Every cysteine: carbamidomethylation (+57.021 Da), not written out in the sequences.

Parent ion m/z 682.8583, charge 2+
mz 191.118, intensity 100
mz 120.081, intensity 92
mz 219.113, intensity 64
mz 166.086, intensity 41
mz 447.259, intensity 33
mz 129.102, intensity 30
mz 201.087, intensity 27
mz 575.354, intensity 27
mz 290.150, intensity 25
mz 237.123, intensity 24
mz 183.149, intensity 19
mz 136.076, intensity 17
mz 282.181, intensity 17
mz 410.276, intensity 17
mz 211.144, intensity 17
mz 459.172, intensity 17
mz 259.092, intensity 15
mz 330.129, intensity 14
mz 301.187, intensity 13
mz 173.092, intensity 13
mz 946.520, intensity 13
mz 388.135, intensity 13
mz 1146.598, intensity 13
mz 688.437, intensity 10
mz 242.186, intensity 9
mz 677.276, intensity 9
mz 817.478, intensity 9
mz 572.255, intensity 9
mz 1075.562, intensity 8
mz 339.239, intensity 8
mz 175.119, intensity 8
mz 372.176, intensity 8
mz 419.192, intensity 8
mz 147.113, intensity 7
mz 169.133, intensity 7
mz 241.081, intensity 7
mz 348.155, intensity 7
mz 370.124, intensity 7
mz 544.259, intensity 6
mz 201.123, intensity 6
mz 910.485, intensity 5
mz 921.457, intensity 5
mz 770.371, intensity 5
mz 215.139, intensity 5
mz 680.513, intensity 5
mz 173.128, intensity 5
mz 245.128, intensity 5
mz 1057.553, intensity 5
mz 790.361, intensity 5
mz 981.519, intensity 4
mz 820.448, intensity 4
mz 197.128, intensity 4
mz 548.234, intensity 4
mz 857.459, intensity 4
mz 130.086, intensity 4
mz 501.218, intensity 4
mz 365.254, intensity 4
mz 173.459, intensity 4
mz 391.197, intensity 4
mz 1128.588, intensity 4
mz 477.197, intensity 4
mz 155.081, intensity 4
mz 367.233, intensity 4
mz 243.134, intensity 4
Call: AFAEEEIKPIAF
Estimated confidence: confident
Modifications: none
Formula: C65H97N13O19
Mass error: -0.2 ppm
Bond coverage: 9 of 11
Residues whose order the peaks leave open: A1-F2, P9-I10
Peak identities: a2 at 191.118; F immonium at 120.081; b2 at 219.113; y1 at 166.086; y4 at 447.259; int. AE at 201.087; y5 at 575.354; b3 at 290.150; y2 at 237.123; int. PI-CO at 183.149; int. PIA at 282.181; int. KPIA at 410.276; int. PI at 211.144; int. AEEE at 459.172; int. EE at 259.092; int. AEE at 330.129; int. AE-CO at 173.092; y8 at 946.520; int. EEE at 388.135; y10 at 1146.598; y6 at 688.437; int. IK at 242.186; b6 at 677.276; y7 at 817.478; y9 at 1075.562; int. IKP at 339.239; int. EEI at 372.176; b4 at 419.192; int. EE-H2O at 241.081; int. FAE at 348.155; int. EEE-H2O at 370.124; int. EI-CO at 215.139; y9-H2O at 1057.553; b7 at 790.361; b5 at 548.234; int. EEEI at 501.218; a4 at 391.197; b10 at 1128.588; int. FAEE at 477.197; int. EI at 243.134

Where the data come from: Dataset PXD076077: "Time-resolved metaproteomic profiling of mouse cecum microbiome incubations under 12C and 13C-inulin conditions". The protease here was trypsin. The peptide ions were fragmented by HCD; the mass spectrometer was Orbitrap Fusion.